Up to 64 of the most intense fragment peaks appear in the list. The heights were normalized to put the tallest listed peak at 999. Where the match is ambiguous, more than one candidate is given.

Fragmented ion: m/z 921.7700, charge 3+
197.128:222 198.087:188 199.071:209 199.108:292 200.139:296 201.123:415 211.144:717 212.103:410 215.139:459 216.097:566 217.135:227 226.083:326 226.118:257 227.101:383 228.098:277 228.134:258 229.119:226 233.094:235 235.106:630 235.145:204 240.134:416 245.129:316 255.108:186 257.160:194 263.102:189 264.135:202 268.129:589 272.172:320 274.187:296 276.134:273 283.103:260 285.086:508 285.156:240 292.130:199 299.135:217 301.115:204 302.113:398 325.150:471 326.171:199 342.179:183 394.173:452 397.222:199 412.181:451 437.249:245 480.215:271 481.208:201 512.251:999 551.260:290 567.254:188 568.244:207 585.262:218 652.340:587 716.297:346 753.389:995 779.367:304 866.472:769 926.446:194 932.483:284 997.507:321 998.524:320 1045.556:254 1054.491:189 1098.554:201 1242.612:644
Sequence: QGVGSSSMPLWDFQGSTMLTSQYVR selected as M+1, probability 90%
PTMs: none; Molecular formula: C120H184N32O39S2; Theoretical neutral mass: 2761.2840 Da; Share of listed intensity explained: 37%; Bond coverage: 10 of 24; Protein: Vesicular integral-membrane protein VIP36 (LMAN2, Q12907); Location: 65-89; Organism: Homo sapiens; Precursor neutral mass: 2762.288 Da (M+1 peak)
Peak identities: 274.187: y2; 437.249: y3; 652.340: y5; 753.389: y6; 866.472: y7; 997.507: y8; 1098.554: y9; 1242.612: y11; 285.156: b3; 342.179: b4; 268.129: b3-NH3; 325.150: b4-NH3; 412.181: b5-NH3; 585.262: b7-H2O; 716.297: b8-H2O; 926.446: b10-H2O; 257.160: a3; 397.222: internal-PLW; 512.251: internal-PLWD

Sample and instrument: Organism of origin: Homo sapiens. Urinary exosomes isolated from human urine; proteins digested, peptides fractionated for deep proteome analysis; ubiquitin-remnant (K-GG) peptides enriched by immunoprecipitation; LC-MS/MS on Q Exactive. Recorded for this sample: material: urinary exosomes. Dissociation method: HCD.